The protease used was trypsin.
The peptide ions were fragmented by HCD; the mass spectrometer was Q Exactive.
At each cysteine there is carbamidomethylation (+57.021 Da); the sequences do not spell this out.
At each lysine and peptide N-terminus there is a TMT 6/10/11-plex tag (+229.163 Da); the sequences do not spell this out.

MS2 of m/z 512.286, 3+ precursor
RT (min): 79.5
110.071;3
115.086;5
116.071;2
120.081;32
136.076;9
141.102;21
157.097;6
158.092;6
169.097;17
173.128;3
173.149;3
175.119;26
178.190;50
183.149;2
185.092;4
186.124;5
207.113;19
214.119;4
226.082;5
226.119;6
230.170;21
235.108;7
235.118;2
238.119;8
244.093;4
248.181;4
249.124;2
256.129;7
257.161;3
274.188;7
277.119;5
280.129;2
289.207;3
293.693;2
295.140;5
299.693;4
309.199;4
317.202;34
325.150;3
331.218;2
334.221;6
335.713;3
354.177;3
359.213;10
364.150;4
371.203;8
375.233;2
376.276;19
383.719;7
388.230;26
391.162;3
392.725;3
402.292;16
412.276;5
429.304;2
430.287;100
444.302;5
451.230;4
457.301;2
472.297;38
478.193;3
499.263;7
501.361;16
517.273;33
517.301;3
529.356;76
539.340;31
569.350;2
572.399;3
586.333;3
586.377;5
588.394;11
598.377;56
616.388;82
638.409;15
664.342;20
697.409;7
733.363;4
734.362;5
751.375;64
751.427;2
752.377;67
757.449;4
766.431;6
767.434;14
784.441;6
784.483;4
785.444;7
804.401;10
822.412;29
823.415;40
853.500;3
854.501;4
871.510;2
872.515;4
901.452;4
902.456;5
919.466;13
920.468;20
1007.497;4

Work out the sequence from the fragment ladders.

Precursor: m/z 512.286; charge: 3+; neutral mass: 1533.836 Da.

y series, read from the C-terminus, starting from water plus a proton (19.018):
y1 175.119: +156.101 = R
y2 274.188: +99.069 = V
y3 388.230: +114.042 = N
y4 517.273: +129.043 = E
y5 664.342: +147.069 = F
y6 751.375: +87.033 = S
y7 822.412: +71.037 = A
y8 919.466: +97.054 = P
Difference between MH+ and the last y ion: 615.38 = a gap (residues unknown)

In the b series, reading runs from the N-terminus and begins at a proton (1.007):
b1 317.202: +316.195 = S with the terminal +229.16
b2 430.287: +113.085 = L/I
b3 529.356: +99.069 = V
b4 616.388: +87.032 = S
b6 784.483: +168.095 = a gap, perhaps A + P
b7 871.510: +87.027 = S

Matched to SLVSPASFENVR, 1533.835 Da calc. Note that the steps do not separate L from I.

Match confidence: 99%
Peak identities:
175.119	y1
274.188	y2
388.230	y3
517.273	y4
664.342	y5
751.375	y6
822.412	y7
919.466	y8
317.202	b1
430.287	b2
529.356	b3
616.388	b4
784.483	b6
871.510	b7
158.092	y1-NH3
257.161	y2-NH3
371.203	y3-NH3
499.263	y4-H2O
733.363	y6-H2O
804.401	y7-H2O
901.452	y8-H2O
451.230	y8-H2O++
412.276	b2-H2O
598.377	b4-H2O
853.500	b7-H2O
289.207	a1
402.292	a2
501.361	a3
588.394	a4
141.102	internal PA-CO
157.097	internal SP-CO
169.097	internal PA
185.092	internal SP
186.124	internal NV-CO
207.113	internal SF-CO
214.119	internal NV
226.082	internal EN-H2O
235.108	internal SF
238.119	internal SPA-H2O
244.093	internal EN
249.124	internal FE-CO
256.129	internal SPA
277.119	internal FE
364.150	internal SFE
391.162	internal FEN
478.193	internal SFEN
120.081	imm. F
230.170	intact tag
902.456	y8-H2O 13C